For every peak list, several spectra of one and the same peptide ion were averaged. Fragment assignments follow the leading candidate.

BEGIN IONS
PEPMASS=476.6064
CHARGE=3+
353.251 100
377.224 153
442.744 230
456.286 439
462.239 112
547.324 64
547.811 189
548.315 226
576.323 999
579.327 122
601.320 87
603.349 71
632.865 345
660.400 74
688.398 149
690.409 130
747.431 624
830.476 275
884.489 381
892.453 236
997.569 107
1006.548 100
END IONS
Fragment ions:
- 690.409: y6
- 747.431: y7
- 884.489: y8
- 442.744: y8^2
- 997.569: y9
- 547.811: y10^2
- 576.323: y11^2
- 632.865: y12^2
- 548.315: y10^2 iso1
Potential peptides:
1. YLGPLHGIPYGLK - 99%
Modified residues: none | Monoisotopic mass: 1426.7973 Da | Intensity explained: 62% | Residues whose order the peaks leave open: I8-K13

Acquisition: Organism(s): Zea mays. Ion dissociation was performed by CID.